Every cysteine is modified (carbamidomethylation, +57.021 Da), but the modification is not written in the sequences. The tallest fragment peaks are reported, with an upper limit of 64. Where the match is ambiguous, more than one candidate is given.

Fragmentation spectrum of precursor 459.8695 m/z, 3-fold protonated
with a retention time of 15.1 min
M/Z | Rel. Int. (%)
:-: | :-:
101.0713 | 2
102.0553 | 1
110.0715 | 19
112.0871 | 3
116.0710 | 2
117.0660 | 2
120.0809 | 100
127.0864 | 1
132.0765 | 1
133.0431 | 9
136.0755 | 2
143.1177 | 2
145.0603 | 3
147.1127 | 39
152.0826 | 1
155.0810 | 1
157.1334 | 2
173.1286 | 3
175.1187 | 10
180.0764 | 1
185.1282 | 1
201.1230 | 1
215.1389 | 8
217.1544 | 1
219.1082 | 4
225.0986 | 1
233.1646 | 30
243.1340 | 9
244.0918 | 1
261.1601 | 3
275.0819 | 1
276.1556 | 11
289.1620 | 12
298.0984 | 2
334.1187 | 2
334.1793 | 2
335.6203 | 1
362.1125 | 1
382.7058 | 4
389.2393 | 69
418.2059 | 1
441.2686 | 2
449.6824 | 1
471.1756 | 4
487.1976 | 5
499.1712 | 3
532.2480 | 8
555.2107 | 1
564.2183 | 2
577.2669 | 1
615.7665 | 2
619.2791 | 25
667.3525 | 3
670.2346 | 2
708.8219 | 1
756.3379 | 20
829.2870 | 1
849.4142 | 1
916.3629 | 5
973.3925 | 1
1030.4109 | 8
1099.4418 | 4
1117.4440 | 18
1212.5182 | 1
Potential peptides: {"FLSGGCHSNENR": 0.99}
Mods: only the fixed ones
Molecular formula: C55H84N20O20S
Precursor mass error: -1.8 ppm
Share of listed intensity explained: 62%
Cleavages seen: 11 of 11
Taxon: Canis lupus
Observed mass: 1376.587 Da
Annotation:
* 120.0809 = imm. F
* 233.1646 = a2
* 619.2791 = y5
* 756.3379 = y6
* 110.0715 = imm. H
* 1117.4440 = y10
* 289.1620 = y2
* 175.1187 = y1
* 133.0431 = imm. C(cam)
* 532.2480 = y4
* 1030.4109 = y9
* 916.3629 = y7
* 487.1976 = y8^2
* 1099.4418 = y10-18
* 261.1601 = b2
* 145.0603 = internal-SG
* 499.1712 = internal-CHSN
* 173.1286 = internal-LS-28
* 112.0871 = imm. R-17
* 117.0660 = internal-SG-28
* 298.0984 = internal-CH
* 615.7665 = y11^2
* 418.2059 = y3
* 362.1125 = internal-SGGC
* 225.0986 = internal-HS
* 102.0553 = imm. E
* 1212.5182 = y11-18
* 201.1230 = internal-LS
* 244.0918 = internal-NE
* 275.0819 = internal-GGC
* 973.3925 = y8
* 449.6824 = y7-18^2

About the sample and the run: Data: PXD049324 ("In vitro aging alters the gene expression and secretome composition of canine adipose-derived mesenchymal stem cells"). Species of origin: Canis lupus familiaris. Experimental condition: strain: adipose-derived mesenchymal stem cells; material: secretome (conditioned culture medium); health: healthy donor; medium: serum-free DMEM low glucose, 48 h; extract: TCA/deoxycholate protein precipitation, trypsin digest. Proteins were digested with trypsin. For these measurements the instrument was Q Exactive Plus.